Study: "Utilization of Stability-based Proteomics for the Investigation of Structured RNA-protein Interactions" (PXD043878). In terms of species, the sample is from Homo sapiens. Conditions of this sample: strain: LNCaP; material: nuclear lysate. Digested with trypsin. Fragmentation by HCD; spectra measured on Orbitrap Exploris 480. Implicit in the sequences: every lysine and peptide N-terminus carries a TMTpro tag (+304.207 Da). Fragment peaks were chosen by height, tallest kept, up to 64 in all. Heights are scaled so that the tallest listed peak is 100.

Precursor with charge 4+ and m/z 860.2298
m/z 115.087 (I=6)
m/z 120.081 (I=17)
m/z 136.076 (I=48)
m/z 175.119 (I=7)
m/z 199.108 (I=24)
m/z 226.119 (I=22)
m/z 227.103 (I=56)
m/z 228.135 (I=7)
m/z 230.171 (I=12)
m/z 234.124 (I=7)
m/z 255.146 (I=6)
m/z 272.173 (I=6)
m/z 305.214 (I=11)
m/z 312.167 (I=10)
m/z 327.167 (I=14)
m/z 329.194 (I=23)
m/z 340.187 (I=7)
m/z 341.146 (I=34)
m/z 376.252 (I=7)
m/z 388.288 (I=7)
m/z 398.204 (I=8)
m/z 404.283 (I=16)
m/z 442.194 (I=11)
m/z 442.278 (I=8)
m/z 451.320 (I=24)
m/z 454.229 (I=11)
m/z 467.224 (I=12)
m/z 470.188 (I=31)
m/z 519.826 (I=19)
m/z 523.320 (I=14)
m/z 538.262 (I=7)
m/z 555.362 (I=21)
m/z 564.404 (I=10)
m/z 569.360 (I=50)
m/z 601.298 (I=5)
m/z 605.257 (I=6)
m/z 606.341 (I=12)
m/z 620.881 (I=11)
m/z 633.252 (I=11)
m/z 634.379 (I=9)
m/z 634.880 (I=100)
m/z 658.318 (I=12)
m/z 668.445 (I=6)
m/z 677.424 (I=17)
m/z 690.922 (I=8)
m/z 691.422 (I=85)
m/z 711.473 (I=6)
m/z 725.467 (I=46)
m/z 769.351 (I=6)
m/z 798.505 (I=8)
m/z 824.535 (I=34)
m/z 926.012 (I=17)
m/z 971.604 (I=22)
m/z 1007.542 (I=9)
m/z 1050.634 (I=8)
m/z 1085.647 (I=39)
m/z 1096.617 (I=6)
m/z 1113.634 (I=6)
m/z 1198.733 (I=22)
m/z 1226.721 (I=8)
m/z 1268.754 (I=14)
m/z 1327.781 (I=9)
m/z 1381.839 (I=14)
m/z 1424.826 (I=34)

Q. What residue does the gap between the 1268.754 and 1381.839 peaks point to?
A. The gap equals 113.085 and corresponds to leucine or isoleucine (L/I), which has a residue mass of 113.084.

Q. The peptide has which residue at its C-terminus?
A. R, arginine.

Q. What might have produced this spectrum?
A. VSDKVMIPQDEYPEINFVGLLIGPR
P(correct): 0.99

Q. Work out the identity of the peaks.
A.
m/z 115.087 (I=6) [unknown]
m/z 120.081 (I=17) [immonium F]
m/z 136.076 (I=48) [immonium Y]
m/z 175.119 (I=7) [y1]
m/z 199.108 (I=24) [internal PE-CO]
m/z 226.119 (I=22) [internal PQ]
m/z 227.103 (I=56) [internal PE]
m/z 228.135 (I=7) [internal IN]
m/z 230.171 (I=12) [unknown]
m/z 234.124 (I=7) [unknown]
m/z 255.146 (I=6) [y2-NH3]
m/z 272.173 (I=6) [y2]
m/z 305.214 (I=11) [cleaved tag]
m/z 312.167 (I=10) [y3-NH3]
m/z 327.167 (I=14) [unknown]
m/z 329.194 (I=23) [y3]
m/z 340.187 (I=7) [internal PEI]
m/z 341.146 (I=34) [internal PQD]
m/z 376.252 (I=7) [unknown]
m/z 388.288 (I=7) [unknown]
m/z 398.204 (I=8) [unknown]
m/z 404.283 (I=16) [b1]
m/z 442.194 (I=11) [unknown]
m/z 442.278 (I=8) [y4]
m/z 451.320 (I=24) [unknown]
m/z 454.229 (I=11) [internal IPQD]
m/z 467.224 (I=12) [unknown]
m/z 470.188 (I=31) [internal PQDE]
m/z 519.826 (I=19) [b4^2+]
m/z 523.320 (I=14) [unknown]
m/z 538.262 (I=7) [unknown]
m/z 555.362 (I=21) [y5]
m/z 564.404 (I=10) [unknown]
m/z 569.360 (I=50) [b5^2+]
m/z 601.298 (I=5) [internal PEINF]
m/z 605.257 (I=6) [unknown]
m/z 606.341 (I=12) [b3]
m/z 620.881 (I=11) [unknown]
m/z 633.252 (I=11) [internal PQDEY]
m/z 634.379 (I=9) [unknown]
m/z 634.880 (I=100) [b6^2+]
m/z 658.318 (I=12) [unknown]
m/z 668.445 (I=6) [y6]
m/z 677.424 (I=17) [unknown]
m/z 690.922 (I=8) [unknown]
m/z 691.422 (I=85) [b7^2+]
m/z 711.473 (I=6) [unknown]
m/z 725.467 (I=46) [y7]
m/z 769.351 (I=6) [unknown]
m/z 798.505 (I=8) [unknown]
m/z 824.535 (I=34) [y8]
m/z 926.012 (I=17) [b11^2+]
m/z 971.604 (I=22) [y9]
m/z 1007.542 (I=9) [b12^2+]
m/z 1050.634 (I=8) [unknown]
m/z 1085.647 (I=39) [y10]
m/z 1096.617 (I=6) [unknown]
m/z 1113.634 (I=6) [unknown]
m/z 1198.733 (I=22) [y11]
m/z 1226.721 (I=8) [unknown]
m/z 1268.754 (I=14) [b6]
m/z 1327.781 (I=9) [y12]
m/z 1381.839 (I=14) [b7]
m/z 1424.826 (I=34) [y13]